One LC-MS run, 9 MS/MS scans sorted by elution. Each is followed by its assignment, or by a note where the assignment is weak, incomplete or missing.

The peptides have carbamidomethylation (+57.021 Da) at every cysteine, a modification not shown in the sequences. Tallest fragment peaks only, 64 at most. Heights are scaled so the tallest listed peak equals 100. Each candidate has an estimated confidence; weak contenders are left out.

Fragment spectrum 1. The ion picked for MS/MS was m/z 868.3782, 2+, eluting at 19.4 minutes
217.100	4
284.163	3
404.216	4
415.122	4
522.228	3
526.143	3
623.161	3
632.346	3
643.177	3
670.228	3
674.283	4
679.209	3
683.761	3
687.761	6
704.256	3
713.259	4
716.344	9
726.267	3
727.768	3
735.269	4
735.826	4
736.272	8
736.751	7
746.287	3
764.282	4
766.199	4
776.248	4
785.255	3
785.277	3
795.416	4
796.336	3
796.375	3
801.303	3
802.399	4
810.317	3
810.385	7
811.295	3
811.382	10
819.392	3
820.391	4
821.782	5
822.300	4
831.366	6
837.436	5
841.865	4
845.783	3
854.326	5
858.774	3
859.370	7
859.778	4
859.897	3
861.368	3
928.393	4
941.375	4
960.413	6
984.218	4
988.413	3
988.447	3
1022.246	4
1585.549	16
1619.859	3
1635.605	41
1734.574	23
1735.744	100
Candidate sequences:
1) LQETS[Phospho]SQSYVEEQK (prob. 35%)
2) LQETSS[Phospho]QSYVEEQK (prob. 25%)
3) LQET[Phospho]SSQSYVEEQK (prob. 15%)
4) LQETSSQS[Phospho]YVEEQK (prob. 10%)
Same sequence; the site is what is uncertain.
Taxon: Homo sapiens
Annotation (best match): y3 404.216, b6 726.267, b7 854.326, b8 941.375, y11-18^2+ 674.283, p-98^2+ 819.392, p-18^2+ 859.370, p 1735.744

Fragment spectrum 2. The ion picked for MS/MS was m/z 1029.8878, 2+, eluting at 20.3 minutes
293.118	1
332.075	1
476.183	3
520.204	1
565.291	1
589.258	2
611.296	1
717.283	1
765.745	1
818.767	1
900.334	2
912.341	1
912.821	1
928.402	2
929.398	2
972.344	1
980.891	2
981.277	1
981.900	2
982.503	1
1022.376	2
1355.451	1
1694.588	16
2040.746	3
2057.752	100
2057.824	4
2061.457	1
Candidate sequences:
1) CVTDPAY[Phospho]EDVNNCHER (prob. 55%)
Annotation: y7 928.402, y14^2+ 900.334, b4 476.183, p-98^2+ 980.891, y7 13C 929.398

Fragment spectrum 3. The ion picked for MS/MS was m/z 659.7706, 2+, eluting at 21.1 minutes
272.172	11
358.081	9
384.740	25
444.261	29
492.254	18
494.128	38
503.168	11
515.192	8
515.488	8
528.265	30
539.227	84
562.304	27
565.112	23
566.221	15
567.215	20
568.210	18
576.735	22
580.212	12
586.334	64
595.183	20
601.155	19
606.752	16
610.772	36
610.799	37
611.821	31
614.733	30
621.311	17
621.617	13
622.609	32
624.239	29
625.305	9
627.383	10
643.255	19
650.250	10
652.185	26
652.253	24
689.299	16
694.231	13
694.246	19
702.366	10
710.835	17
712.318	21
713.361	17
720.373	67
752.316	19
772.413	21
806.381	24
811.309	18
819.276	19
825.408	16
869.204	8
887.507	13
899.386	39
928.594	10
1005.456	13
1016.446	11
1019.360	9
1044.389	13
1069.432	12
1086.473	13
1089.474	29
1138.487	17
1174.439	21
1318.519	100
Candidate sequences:
1) YSY[Phospho]ISYSNNK (prob. 55%)
2) YS[Phospho]YISYSNNK (prob. 30%)
Same sequence; the site is what is uncertain.
Taxon: Homo sapiens
Annotation (best match): y5 625.305, y6 712.318, y7 825.408, b3 494.128, b5 694.246, p-98^2+ 610.772

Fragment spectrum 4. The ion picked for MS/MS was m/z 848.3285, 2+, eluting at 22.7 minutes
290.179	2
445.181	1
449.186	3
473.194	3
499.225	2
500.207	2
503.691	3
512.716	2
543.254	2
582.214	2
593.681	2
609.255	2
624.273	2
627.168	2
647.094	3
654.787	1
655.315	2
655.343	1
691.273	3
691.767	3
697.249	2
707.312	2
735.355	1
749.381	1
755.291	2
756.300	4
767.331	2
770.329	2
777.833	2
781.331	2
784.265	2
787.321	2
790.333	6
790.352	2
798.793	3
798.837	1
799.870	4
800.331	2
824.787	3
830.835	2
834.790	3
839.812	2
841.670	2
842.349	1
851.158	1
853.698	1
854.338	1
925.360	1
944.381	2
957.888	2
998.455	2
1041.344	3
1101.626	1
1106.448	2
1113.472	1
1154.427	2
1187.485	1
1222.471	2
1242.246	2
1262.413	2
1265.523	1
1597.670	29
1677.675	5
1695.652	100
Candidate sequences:
1) ADGATS[Phospho]DDLDLHDDR (prob. 55%)
2) ADGAT[Phospho]SDDLDLHDDR (prob. 35%)
Same sequence; the site is what is uncertain.
Taxon: Homo sapiens
Annotation (best match): y5 655.315, y6 770.329, y8 998.455, y9 1113.472, y11^2+ 691.273, y13^2+ 755.291, b10 1041.344, b11 1154.427, p-17^2+ 839.812, p 1695.652

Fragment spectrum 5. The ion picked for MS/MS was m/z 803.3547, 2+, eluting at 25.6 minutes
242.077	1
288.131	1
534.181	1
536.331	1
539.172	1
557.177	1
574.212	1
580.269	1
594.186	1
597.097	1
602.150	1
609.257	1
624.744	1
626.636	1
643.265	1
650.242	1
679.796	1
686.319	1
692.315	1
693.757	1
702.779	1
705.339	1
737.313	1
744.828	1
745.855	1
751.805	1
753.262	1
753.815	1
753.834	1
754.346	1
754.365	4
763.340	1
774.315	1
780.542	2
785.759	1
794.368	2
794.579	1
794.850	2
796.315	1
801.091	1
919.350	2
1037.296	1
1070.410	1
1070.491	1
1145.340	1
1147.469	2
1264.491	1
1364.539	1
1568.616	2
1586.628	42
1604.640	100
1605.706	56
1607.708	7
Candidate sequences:
1) VGKEDS[Phospho]SSAEFLEK (prob. 25%)
2) VGKEDSSS[Phospho]AEFLEK (prob. 20%)
3) VGKEDSS[Phospho]SAEFLEK (prob. 15%)
Same sequence; the site is what is uncertain.
Annotation (best match): y13^2+ 753.815, b10 1070.410, y13-18^2+ 744.828, p-98^2+ 754.365, p-17^2+ 794.850, p 1605.706

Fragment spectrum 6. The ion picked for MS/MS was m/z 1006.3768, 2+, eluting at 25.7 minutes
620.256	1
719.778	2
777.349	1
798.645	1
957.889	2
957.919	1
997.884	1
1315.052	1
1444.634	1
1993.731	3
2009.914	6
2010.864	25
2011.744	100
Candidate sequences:
1) HHEGGT[Phospho]PY[Phospho]AEYGGWYK (prob. 15%)
2) HHEGGT[Phospho]PYAEY[Phospho]GGWYK (prob. 10%)
3) HHEGGT[Phospho]PYAEYGGWY[Phospho]K (prob. 10%)
4) HHEGGTPY[Phospho]AEY[Phospho]GGWYK (prob. 10%)
Same sequence; the site is what is uncertain.
Annotation (best match): p 2011.744

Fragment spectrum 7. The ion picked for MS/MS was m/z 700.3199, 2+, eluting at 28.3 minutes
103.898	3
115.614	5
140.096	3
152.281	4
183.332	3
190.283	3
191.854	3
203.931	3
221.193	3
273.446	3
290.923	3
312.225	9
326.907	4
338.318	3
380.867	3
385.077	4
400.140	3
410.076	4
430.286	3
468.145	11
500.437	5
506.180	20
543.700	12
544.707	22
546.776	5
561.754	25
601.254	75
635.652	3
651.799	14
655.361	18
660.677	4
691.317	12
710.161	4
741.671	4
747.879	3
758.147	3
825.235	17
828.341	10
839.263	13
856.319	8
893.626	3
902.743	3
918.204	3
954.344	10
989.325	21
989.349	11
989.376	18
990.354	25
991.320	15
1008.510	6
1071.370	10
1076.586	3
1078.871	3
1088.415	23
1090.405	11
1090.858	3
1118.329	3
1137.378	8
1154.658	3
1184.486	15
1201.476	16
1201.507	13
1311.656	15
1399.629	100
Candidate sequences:
1) VVIVDESHY[Phospho]MK (prob. 95%)
Error: -0.1 ppm | Taxon: Homo sapiens | Order not shown by the fragments: D5-E6, S7-Y9, M10-K11
Annotation: y7 989.349, y8 1088.415, y8^2+ 544.707, y9 1201.507, y9^2+ 601.254, b3 312.225, b6 655.361, b9^2+ 561.754, y6-18 856.319, y8-17 1071.370, y9-17 1184.486, p-18^2+ 691.317, p 1399.629

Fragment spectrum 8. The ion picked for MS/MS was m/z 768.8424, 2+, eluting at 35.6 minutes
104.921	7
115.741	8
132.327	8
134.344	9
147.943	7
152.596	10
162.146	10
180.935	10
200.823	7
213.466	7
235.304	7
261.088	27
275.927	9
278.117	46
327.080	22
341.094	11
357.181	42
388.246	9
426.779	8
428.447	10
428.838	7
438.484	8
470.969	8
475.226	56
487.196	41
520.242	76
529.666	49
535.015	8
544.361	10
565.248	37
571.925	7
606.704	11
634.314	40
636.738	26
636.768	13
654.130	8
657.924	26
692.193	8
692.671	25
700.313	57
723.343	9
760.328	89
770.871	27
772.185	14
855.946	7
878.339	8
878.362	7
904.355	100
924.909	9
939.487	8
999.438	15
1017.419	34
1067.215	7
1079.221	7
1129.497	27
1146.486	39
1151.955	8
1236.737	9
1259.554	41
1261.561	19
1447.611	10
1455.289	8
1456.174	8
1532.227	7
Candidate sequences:
1) YNLELTY[Phospho]EHFK (prob. 90%)
Error: +0.3 ppm | Taxon: Homo sapiens | Order not shown by the fragments: Y1-N2, T6-K11
Annotation: y6 904.355, y8 1146.486, y9 1259.554, b2 278.117, b4 520.242, y7-18 999.438, b2-17 261.088, p-17^2+ 760.328

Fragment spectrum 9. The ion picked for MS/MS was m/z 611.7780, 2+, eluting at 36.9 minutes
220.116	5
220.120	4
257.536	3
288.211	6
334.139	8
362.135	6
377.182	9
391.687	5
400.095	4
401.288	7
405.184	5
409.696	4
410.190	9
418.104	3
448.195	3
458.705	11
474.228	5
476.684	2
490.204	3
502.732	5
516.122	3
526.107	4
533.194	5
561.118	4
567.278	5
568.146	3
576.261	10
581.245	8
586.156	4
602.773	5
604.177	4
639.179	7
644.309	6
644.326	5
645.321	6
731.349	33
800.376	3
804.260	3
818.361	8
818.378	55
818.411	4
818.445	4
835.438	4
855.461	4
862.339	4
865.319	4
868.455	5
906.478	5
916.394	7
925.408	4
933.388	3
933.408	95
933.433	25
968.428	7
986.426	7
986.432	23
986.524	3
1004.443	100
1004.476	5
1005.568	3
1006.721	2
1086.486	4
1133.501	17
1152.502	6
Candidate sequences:
1) AFADSSY[Phospho]LLR (prob. 99%)
Error: -1.4 ppm | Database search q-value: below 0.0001 | Taxon: Homo sapiens | Order not shown by the fragments: L8-R10
Annotation: y3 401.288, y4 644.309, y5 731.349, y6 818.378, y6^2+ 409.696, y7 933.408, y8 1004.443, y8^2+ 502.732, y9^2+ 576.261, b4 405.184, y6-18 800.376, y7-17 916.394, y8-18 986.432, y9-18 1133.501, b7-18 804.260, a4 377.182, p-18^2+ 602.773, int. FAD 334.139, int. SSY[Phospho] 418.104

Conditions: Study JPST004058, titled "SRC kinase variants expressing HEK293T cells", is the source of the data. Sampled organism(s): Homo sapiens. Sample conditions: strain: HEK293T; material: cell lysate; extract: TiO2 phosphopeptide enrichment. The peptides result from digestion with trypsin.